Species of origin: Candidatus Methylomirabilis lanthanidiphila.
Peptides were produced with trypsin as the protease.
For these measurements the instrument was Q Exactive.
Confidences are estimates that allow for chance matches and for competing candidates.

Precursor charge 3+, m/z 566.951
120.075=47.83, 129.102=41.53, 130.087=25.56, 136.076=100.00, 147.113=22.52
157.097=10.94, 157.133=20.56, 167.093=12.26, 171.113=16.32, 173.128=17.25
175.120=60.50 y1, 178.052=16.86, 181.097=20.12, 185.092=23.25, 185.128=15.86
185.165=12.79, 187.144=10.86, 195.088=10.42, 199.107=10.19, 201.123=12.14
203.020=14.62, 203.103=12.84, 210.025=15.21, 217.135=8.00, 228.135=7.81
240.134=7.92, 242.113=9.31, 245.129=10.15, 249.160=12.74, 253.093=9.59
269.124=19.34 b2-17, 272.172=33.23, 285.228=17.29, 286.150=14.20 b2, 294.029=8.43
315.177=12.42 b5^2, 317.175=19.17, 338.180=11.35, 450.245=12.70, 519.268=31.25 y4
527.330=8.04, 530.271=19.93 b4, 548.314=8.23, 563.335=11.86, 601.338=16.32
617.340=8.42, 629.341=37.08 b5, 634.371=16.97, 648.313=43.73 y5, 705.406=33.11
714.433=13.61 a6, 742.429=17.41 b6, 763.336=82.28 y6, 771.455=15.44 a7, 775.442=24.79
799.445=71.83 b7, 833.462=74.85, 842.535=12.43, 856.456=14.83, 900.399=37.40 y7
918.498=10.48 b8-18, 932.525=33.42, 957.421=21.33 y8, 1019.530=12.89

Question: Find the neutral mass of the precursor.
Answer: A neutral mass of 1697.831 Da follows from (m/z − 1.00728) × 3.

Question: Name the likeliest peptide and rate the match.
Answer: ERPFVLGHDESAWR, probability 99%

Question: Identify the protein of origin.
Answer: Peptidoglycan-associated lipoprotein (pal, A0A564ZKW0), residues 188 to 201.

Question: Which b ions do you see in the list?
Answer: b2, b4, b5, b6 and b7.